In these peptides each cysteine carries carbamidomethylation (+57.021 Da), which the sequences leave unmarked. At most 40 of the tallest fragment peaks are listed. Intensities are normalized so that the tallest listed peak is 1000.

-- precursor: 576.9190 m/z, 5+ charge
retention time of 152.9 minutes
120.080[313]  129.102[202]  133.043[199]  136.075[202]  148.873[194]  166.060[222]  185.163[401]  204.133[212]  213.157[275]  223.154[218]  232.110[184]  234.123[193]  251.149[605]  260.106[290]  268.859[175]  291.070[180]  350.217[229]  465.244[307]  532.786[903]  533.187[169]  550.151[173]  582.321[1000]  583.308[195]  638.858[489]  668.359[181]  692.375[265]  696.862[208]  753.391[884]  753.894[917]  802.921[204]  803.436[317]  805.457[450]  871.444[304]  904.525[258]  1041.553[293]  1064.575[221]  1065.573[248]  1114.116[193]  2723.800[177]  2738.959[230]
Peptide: LHVDPENFRLLGNVLVCVLARNFGK (90%)
Modifications: only the fixed ones
Chemical formula: C130H210N38O34S
Theoretical neutral mass: 2879.5592 Da
Precursor error: -0.2 ppm
Explained intensity: 72%
From protein: Hemoglobin subunit delta (HBD, P02042)
Location: 97-121
Observed mass: 2879.559 Da
Fragment annotation:
120.080[313][immonium F]  129.102[202][y1-H2O]  133.043[199][immonium C(cam)]  136.075[202][?]  148.873[194][?]  166.060[222][?]  185.163[401][int. VL-CO]  204.133[212][y2]  213.157[275][int. VL]  223.154[218][a2]  232.110[184][int. VC-CO]  234.123[193][?]  251.149[605][b2]  260.106[290][int. VC]  268.859[175][?]  291.070[180][?]  350.217[229][b3]  465.244[307][b4]  532.786[903][y9(2+)]  533.187[169][?]  550.151[173][?]  582.321[1000][y10(2+)]  583.308[195][?]  638.858[489][y11(2+)]  668.359[181][?]  692.375[265][y6]  696.862[208][?]  753.391[884][b13(2+)]  753.894[917][b13(2+) isotope]  802.921[204][b14(2+)]  803.436[317][?]  805.457[450][y7]  871.444[304][?]  904.525[258][y8]  1041.553[293][?]  1064.575[221][y9]  1065.573[248][y9 isotope]  1114.116[193][?]  2723.800[177][?]  2738.959[230][?]

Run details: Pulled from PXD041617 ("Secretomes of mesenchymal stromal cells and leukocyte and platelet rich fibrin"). The sample material stems from Homo sapiens. Sample conditions: material: L-PRF conditioned medium; extract: conditioned medium, 3 kDa ultrafiltration. Proteins were cut into peptides with trypsin. Mass spectrometer: LTQ Orbitrap Elite. Fragmentation method: HCD.